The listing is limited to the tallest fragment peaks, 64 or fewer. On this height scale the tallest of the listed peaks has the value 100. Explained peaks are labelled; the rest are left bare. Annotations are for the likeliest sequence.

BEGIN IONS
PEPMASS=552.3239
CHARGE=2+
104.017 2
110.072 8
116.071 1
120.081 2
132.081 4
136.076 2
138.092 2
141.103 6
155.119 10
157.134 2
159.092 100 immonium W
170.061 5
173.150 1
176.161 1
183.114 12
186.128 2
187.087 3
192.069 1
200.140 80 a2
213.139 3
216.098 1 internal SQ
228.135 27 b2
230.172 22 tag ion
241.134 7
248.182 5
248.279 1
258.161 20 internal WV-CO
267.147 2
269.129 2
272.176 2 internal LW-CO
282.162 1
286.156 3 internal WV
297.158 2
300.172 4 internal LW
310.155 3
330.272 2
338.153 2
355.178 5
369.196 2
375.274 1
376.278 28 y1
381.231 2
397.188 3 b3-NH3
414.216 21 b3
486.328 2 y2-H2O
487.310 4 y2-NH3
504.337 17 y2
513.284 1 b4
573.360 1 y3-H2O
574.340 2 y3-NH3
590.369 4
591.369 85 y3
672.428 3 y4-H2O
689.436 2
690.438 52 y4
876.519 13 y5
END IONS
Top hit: NLWVSQK[TMT6plex] [secure]
PTMs: a TMT 6/10/11-plex tag on K7
Molecular formula: C48[13C]4H83N12[15N]O13
Calculated monoisotopic mass: 1102.6338 Da
Matched intensity: 82%
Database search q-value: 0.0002

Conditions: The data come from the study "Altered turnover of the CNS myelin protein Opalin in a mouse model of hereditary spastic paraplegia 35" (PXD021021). The material is from Mus musculus. Experimental condition: material: brain myelin; mixed conditions: wild type and FA2H knockout at 6, 13 and 17 months. Proteolytic enzyme: trypsin. The experiment used LTQ Orbitrap Velos as its mass spectrometer. Charge deconvolution was applied to those fragments whose charge was readable.